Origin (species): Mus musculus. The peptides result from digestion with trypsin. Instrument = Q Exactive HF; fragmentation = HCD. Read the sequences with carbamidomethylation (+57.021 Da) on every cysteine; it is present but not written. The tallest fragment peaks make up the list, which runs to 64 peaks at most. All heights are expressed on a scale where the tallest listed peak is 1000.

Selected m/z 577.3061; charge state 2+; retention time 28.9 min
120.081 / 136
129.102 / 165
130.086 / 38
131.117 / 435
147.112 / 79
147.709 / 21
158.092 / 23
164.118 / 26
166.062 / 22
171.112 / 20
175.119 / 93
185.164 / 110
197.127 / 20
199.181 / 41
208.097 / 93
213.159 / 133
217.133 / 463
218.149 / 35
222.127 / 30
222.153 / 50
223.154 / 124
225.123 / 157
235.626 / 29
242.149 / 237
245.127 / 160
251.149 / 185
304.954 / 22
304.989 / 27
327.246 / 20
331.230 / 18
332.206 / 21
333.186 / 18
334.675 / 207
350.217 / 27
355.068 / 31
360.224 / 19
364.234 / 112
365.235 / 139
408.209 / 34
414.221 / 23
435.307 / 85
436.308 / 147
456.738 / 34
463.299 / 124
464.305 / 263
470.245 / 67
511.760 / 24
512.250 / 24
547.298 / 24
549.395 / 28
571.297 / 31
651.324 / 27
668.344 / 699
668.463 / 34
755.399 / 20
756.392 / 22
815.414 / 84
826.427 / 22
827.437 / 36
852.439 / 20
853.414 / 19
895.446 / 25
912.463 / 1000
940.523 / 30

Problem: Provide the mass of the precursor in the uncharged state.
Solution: With 1.00728 as the proton mass, (m/z − 1.00728) × 2 = 1152.598 Da.

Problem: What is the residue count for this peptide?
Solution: 10 residues in total.

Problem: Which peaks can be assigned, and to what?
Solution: 120.081 [imm F]; 158.092 [y1-NH3]; 175.119 [y1]; 225.123 [b2-NH3]; 242.149 [b2]; 245.127 [y2-NH3]; 333.186 [y3]; 334.675 [y6²⁺]; 408.209 [y7²⁺]; 456.738 [y8²⁺]; 470.245 [y4]; 511.760 [y9-H2O²⁺]; 512.250 [y9-NH3²⁺]; 571.297 [y5]; 651.324 [y6-NH3]; 668.344 [y6]; 815.414 [y7]; 895.446 [y8-NH3]; 912.463 [y8]

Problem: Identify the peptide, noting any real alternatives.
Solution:
  LQPFPTHASR [99%]

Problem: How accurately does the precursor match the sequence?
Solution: m/z (calc) = 577.3093; error = -5.5 ppm.

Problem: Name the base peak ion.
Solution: The peak at m/z 912.463 belongs to y8, i.e. the last 8 residues (PFPTHASR), charge 1+.

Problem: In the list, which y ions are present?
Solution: y1, y3, y4, y5, y6, y7 and y8.

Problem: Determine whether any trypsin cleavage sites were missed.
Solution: No missed cleavages.